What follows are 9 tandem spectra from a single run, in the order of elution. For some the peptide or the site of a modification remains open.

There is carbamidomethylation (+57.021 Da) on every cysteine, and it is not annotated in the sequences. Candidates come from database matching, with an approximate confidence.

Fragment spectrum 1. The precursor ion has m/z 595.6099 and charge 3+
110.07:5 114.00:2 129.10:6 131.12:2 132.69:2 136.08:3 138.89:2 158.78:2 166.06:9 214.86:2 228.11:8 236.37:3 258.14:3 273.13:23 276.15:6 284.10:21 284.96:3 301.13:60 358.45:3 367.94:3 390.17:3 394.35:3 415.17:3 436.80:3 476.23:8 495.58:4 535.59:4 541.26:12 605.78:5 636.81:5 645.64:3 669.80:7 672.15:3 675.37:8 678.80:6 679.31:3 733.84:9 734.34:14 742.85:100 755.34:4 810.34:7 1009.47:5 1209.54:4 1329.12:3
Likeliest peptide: YHPDRNPDDAKAEEK - 0.90
Modified residues: none | Precursor error: -2.6 ppm | Bond coverage: 6 of 14
Ion assignments: 110.07 (imm(H)), 129.10 (y_1-H2O), 136.08 (imm(Y)), 258.14 (y_2-H2O), 273.13 (a_2), 276.15 (y_2), 301.13 (b_2), 476.23 (y_4), 541.26 (y_14(3+)), 636.81 (y_11(2+)), 675.37 (y_6), 733.84 (y_13-H2O(2+)), 734.34 (y_13-NH3(2+)), 742.85 (y_13(2+)), 755.34 (b_13(2+))

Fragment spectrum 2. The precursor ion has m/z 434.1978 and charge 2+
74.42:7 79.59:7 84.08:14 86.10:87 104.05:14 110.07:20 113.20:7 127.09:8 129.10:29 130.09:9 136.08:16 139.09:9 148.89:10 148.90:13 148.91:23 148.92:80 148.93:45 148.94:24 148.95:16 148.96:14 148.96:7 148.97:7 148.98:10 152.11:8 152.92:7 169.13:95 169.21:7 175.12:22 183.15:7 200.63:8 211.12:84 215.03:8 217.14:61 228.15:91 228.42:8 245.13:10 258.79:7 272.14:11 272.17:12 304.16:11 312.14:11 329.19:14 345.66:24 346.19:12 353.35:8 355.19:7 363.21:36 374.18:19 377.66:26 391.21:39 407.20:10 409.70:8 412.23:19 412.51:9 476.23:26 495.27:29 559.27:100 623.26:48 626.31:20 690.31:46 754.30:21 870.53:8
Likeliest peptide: LMM(ox)M(ox)GPR - 0.99
Modified residues: oxidation on M3 and oxidation on M4 | Precursor error: -0.2 ppm | Bond coverage: 6 of 6
Ion assignments: 86.10 (imm(L/I)), 104.05 (imm(M)), 175.12 (y_1), 217.14 (a_2), 245.13 (b_2), 272.17 (y_2), 312.14 (y_5(2+)), 329.19 (y_3), 345.66 (y_6-CH4SO(2+)), 377.66 (y_6(2+)), 412.23 (y_4-CH4SO), 476.23 (y_4), 559.27 (y_5-CH4SO), 623.26 (y_5), 690.31 (y_6-CH4SO), 754.30 (y_6)

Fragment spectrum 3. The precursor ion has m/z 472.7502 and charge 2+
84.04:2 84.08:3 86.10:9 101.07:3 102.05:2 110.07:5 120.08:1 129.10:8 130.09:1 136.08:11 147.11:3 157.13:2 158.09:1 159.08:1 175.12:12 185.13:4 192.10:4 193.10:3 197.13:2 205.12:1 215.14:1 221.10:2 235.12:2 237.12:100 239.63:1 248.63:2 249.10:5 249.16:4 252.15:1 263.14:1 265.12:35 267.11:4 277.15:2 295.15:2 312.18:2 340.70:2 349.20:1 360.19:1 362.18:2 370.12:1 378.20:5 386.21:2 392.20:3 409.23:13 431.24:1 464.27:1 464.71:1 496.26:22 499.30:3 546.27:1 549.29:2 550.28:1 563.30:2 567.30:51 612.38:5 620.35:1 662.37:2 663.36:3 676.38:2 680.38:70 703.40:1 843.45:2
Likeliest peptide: TYLASPHR - 0.99
Modified residues: none | Precursor error: -1.8 ppm | Bond coverage: 7 of 7
Ion assignments: 86.10 (imm(L/I)), 110.07 (imm(H)), 136.08 (imm(Y)), 157.13 (internal-LA-CO), 158.09 (y_1-NH3), 159.08 (internal-AS), 175.12 (y_1), 185.13 (internal-LA), 235.12 (internal-PH), 237.12 (a_2), 239.63 (y_4-H2O(2+)), 248.63 (y_4(2+)), 249.16 (internal-YL-CO), 265.12 (b_2), 277.15 (internal-YL), 295.15 (y_2-NH3), 312.18 (y_2), 340.70 (y_6(2+)), 360.19 (b_3-H2O), 378.20 (b_3), 392.20 (y_3-NH3), 409.23 (y_3), 496.26 (y_4), 549.29 (y_5-H2O), 550.28 (y_5-NH3), 567.30 (y_5), 662.37 (y_6-H2O), 663.36 (y_6-NH3), 680.38 (y_6), 843.45 (y_7)

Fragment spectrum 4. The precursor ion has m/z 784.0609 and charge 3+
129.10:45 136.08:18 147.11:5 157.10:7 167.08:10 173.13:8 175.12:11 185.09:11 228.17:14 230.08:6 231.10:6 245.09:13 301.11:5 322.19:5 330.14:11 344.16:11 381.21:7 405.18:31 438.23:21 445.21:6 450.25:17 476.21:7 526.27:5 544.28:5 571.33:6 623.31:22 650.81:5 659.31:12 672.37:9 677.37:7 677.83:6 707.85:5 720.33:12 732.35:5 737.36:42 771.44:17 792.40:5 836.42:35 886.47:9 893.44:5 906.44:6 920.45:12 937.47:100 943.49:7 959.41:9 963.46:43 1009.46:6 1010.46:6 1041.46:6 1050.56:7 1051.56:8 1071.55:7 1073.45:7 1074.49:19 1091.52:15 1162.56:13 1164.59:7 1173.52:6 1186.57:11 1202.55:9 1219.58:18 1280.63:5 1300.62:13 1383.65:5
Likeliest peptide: KVPM(ox)VTVDGQDNITVNGQGSFK - 0.99
Modified residues: oxidation on M4 | Precursor error: -1.1 ppm | Bond coverage: 16 of 21
Ion assignments: 129.10 (y_1-H2O), 147.11 (y_1), 228.17 (b_2), 230.08 (internal-DN), 245.09 (internal-PM(ox)), 301.11 (internal-DGQ), 344.16 (internal-VPM(ox)), 381.21 (y_3), 438.23 (y_4), 445.21 (internal-PM(ox)VT), 544.28 (internal-PM(ox)VTV), 571.33 (b_5), 623.31 (y_6), 650.81 (b_12(2+)), 659.31 (internal-PM(ox)VTVD), 672.37 (b_6), 720.33 (y_7-NH3), 737.36 (y_7), 771.44 (b_7), 836.42 (y_8), 886.47 (b_8), 920.45 (y_9-NH3), 937.47 (y_9), 943.49 (b_9), 1050.56 (y_10), 1051.56 (y_10 isotope), 1071.55 (b_10), 1186.57 (b_11), 1300.62 (b_12)

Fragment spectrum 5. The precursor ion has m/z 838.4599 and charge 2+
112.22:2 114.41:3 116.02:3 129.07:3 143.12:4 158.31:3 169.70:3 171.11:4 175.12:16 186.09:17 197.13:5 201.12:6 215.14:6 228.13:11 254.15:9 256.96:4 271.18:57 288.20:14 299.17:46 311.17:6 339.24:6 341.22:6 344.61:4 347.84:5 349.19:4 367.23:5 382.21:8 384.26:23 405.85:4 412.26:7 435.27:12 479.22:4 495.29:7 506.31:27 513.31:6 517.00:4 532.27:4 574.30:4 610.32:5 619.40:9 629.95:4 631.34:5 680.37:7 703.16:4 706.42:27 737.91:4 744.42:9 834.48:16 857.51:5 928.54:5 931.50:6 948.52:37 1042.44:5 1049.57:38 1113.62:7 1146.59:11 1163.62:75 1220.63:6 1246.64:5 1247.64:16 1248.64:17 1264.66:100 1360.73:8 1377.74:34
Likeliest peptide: AGGLLTNTNQSIAFLR - 0.99
Modified residues: none | Precursor error: -0.0 ppm | Bond coverage: 14 of 15
Ion assignments: 129.07 (b_2), 143.12 (internal-GL-CO), 171.11 (internal-GL), 175.12 (y_1), 186.09 (b_3), 197.13 (internal-LT-H2O), 201.12 (internal-SI), 215.14 (internal-LT), 228.13 (internal-GGL), 271.18 (y_2-NH3), 288.20 (y_2), 299.17 (b_4), 341.22 (internal-GGLL), 384.26 (a_5), 412.26 (b_5), 435.27 (y_3), 495.29 (b_6-H2O), 506.31 (y_4), 513.31 (b_6), 610.32 (b_7-NH3), 619.40 (y_5), 680.37 (y_12-H2O(2+)), 706.42 (y_6), 834.48 (y_7), 931.50 (y_8-NH3), 948.52 (y_8), 1049.57 (y_9), 1146.59 (y_10-NH3), 1163.62 (y_10), 1246.64 (y_11-H2O), 1247.64 (y_11-NH3), 1248.64 (y_11-NH3 isotope), 1264.66 (y_11), 1360.73 (y_12-NH3), 1377.74 (y_12)

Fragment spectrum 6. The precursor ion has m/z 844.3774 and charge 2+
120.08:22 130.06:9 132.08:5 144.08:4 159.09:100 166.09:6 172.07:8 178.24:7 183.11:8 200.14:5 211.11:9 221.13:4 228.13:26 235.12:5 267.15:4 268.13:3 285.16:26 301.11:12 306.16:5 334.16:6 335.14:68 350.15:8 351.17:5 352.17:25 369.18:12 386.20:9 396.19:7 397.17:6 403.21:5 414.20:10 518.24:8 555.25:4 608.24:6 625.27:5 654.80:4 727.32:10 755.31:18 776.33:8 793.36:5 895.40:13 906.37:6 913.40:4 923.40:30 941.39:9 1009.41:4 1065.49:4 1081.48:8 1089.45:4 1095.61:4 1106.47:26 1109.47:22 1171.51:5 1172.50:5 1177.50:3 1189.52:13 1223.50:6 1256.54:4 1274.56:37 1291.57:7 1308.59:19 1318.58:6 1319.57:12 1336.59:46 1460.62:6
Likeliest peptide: LNGEPAPHDNSGFWF - 0.98
Modified residues: none | Precursor error: -1.4 ppm | Bond coverage: 9 of 14
Ion assignments: 120.08 (imm(F)), 159.09 (imm(W)), 166.09 (y_1), 172.07 (internal-NG), 200.14 (a_2), 211.11 (b_2-NH3), 228.13 (b_2), 235.12 (internal-PH), 267.15 (b_3-H2O), 268.13 (b_3-NH3), 285.16 (b_3), 301.11 (internal-NGE), 334.16 (y_2-H2O), 350.15 (internal-PHD), 352.17 (y_2), 386.20 (a_4), 396.19 (b_4-H2O), 397.17 (b_4-NH3), 403.21 (internal-PAPH), 414.20 (b_4), 518.24 (internal-PAPHD), 608.24 (internal-PHDNSG), 1009.41 (y_8), 1089.45 (y_9-NH3), 1106.47 (y_9), 1171.51 (b_12-H2O), 1172.50 (b_12-NH3), 1177.50 (y_10), 1189.52 (b_12), 1256.54 (y_11-H2O), 1274.56 (y_11), 1308.59 (a_13), 1318.58 (b_13-H2O), 1319.57 (b_13-NH3), 1336.59 (b_13), 1460.62 (y_13)

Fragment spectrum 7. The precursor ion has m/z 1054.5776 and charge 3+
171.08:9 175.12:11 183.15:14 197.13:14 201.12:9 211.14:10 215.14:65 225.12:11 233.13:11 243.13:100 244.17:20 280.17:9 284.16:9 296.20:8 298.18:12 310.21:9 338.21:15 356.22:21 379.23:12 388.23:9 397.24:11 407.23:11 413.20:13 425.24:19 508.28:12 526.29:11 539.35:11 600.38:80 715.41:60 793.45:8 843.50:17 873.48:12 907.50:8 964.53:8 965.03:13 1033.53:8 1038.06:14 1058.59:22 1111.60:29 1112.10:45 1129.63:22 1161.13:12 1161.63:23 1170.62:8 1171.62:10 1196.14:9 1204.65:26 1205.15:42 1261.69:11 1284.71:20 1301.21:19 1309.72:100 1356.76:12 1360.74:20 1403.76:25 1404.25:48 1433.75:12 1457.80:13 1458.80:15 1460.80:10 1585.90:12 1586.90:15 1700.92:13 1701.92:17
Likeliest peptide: ELISTPISVFFNIDKTNIASQKDLVNVR - 0.99
Modified residues: none | Precursor error: -0.7 ppm | Bond coverage: 20 of 27
Ion assignments: 175.12 (y_1), 183.15 (internal-PI-CO), 201.12 (internal-IS), 211.14 (internal-PI), 215.14 (a_2), 225.12 (b_2-H2O), 243.13 (b_2), 280.17 (internal-PIS-H2O), 298.18 (internal-PIS), 338.21 (b_3-H2O), 356.22 (b_3), 388.23 (y_3), 397.24 (internal-PISV), 425.24 (b_4-H2O), 526.29 (b_5-H2O), 600.38 (y_5), 715.41 (y_6), 793.45 (y_14(2+)), 843.50 (y_7), 907.50 (y_16(2+)), 964.53 (y_17(2+)), 965.03 (y_17(2+) isotope), 1038.06 (y_18(2+)), 1058.59 (y_9), 1111.60 (y_19(2+)), 1112.10 (y_19(2+) isotope), 1129.63 (y_10), 1161.13 (y_20(2+)), 1161.63 (y_20(2+) isotope), 1196.14 (y_21-NH3(2+)), 1204.65 (y_21(2+)), 1205.15 (y_21(2+) isotope), 1301.21 (y_23-NH3(2+)), 1309.72 (y_23(2+)), 1356.76 (y_12), 1403.76 (y_25(2+)), 1404.25 (y_25(2+) isotope), 1457.80 (y_13), 1458.80 (y_13 isotope), 1585.90 (y_14), 1586.90 (y_14 isotope), 1700.92 (y_15), 1701.92 (y_15 isotope)

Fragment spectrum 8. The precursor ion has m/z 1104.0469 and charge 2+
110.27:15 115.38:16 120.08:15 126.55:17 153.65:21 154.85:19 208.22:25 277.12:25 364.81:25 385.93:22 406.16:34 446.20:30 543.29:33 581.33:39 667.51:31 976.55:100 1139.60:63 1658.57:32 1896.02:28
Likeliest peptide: LGTFEEYEVYPANLFVTSK - 0.60
Ion assignments: 120.08 (imm(F)), 406.16 (internal-FEE), 543.29 (internal-PANLF), 581.33 (y_5), 976.55 (y_9), 1139.60 (y_10)

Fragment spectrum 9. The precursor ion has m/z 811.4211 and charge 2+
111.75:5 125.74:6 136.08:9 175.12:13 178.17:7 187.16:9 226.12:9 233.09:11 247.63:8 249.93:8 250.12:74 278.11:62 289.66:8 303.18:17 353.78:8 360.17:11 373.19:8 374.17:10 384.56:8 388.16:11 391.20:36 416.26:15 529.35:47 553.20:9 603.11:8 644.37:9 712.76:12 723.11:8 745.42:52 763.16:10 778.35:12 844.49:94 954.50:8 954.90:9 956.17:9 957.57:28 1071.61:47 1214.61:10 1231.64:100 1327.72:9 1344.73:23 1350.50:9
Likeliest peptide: NYICNIVTDILQR - 0.99
Modified residues: only the fixed ones | Precursor error: -1.1 ppm | Bond coverage: 11 of 12
Ion assignments: 136.08 (imm(Y)), 175.12 (y_1), 250.12 (a_2), 278.11 (b_2), 303.18 (y_2), 373.19 (b_3-H2O), 374.17 (b_3-NH3), 388.16 (internal-ICN), 391.20 (b_3), 416.26 (y_3), 529.35 (y_4), 644.37 (y_5), 745.42 (y_6), 778.35 (b_6), 844.49 (y_7), 957.57 (y_8), 1071.61 (y_9), 1214.61 (y_10-NH3), 1231.64 (y_10), 1344.73 (y_11)

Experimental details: The sample derives from Prevotella intermedia ATCC 25611 = DSM 20706. Sample details: strain: ATCC 25611. Proteins were digested with trypsin. Acquisition was done on Orbitrap Fusion Lumos.